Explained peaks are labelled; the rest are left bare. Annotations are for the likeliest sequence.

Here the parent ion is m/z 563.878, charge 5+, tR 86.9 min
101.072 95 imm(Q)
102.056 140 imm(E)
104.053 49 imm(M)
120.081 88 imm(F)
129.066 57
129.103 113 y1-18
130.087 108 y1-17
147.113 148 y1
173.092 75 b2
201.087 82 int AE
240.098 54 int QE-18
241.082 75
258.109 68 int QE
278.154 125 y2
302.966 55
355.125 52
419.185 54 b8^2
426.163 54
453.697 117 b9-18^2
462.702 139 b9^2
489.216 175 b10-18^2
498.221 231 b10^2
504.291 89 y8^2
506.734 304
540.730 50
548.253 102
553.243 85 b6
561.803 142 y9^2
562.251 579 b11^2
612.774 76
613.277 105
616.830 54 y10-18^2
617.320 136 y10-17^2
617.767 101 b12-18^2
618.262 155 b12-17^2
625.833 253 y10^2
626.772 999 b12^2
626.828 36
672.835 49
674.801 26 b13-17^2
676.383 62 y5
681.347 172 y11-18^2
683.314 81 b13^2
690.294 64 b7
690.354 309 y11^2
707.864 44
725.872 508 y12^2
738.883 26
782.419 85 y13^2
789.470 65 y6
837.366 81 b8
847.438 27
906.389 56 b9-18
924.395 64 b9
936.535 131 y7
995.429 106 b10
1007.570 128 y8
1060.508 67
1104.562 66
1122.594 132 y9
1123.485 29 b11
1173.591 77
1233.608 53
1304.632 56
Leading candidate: ATGHGEHFSAQELAEQDAFLREIMK
How sure: 99%
Modified residues: none
Molecular formula: C122H187N35O40S
Matched intensity: 82%
Bond coverage: 18 of 24
Source protein: Uridylate-specific endoribonuclease (ENDOU, P21128)
Location: 212-236
Observed mass: 2814.354 Da
Order not shown by the fragments: A1-T2, G3-E6, R21-I23

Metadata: The sample under study is from Homo sapiens. Recorded for this sample: material: saliva; clinical group: healthy. Digestion enzyme: trypsin. Which fragmentation method? HCD.